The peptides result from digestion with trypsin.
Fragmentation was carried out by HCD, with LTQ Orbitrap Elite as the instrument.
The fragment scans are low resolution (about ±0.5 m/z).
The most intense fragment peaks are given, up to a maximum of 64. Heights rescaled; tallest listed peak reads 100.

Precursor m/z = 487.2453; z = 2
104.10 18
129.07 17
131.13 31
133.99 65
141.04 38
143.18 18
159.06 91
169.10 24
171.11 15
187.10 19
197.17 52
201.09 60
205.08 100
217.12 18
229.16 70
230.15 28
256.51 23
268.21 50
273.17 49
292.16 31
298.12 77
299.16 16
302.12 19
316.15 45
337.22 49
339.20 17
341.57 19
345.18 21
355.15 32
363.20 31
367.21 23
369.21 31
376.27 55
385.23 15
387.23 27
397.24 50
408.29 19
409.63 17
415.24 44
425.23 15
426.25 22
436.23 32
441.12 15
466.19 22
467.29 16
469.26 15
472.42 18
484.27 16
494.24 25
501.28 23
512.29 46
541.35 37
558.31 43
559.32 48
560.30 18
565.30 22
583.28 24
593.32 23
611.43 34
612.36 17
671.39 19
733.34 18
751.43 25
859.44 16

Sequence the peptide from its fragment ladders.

Precursor neutral mass is 972.476 Da (m/z 487.2453, charge state 2+).

The y-ion series, read from the C-terminus, with a start of 19.018 (water plus a proton):
y1 133.99: +114.97 = D
y2 205.08: +71.09 = A
y3 292.16: +87.08 = S
y4 363.20: +71.04 = A
y6 559.32: +196.12 = a gap that fits P + V (order open)
Whole peptide (MH+) minus the last y ion: 414.16 = a stretch of undetermined residues

Starting from a proton (1.007), the b series reads from the N-terminus:
b2 229.16: +228.15 = a gap that fits D + L/I, or E + V, or M + P, or N + N (order open)
b3 316.15: +86.99 = S
b4 415.24: +99.09 = V
b5 512.29: +97.05 = P
b6 611.43: +99.14 = V

That gives (228.15 Da)SVPVASAD; these steps do not settle the rest.

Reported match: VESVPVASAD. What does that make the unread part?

VE weighs 228.111, for the gap of 228.15.
The peptide's calculated mass is 972.476 Da.

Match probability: 0.99
Annotation: 133.99 is y1; 187.10 is y2-H2O; 201.09 is a2; 205.08 is y2; 229.16 is b2; 292.16 is y3; 298.12 is b3-H2O; 316.15 is b3; 345.18 is y4-H2O; 363.20 is y4; 387.23 is a4; 397.24 is b4-H2O; 415.24 is b4; 484.27 is a5; 494.24 is b5-H2O; 512.29 is b5; 559.32 is y6; 560.30 is y6 M+1; 593.32 is b6-H2O; 611.43 is b6; 612.36 is b6 M+1; 751.43 is b8-H2O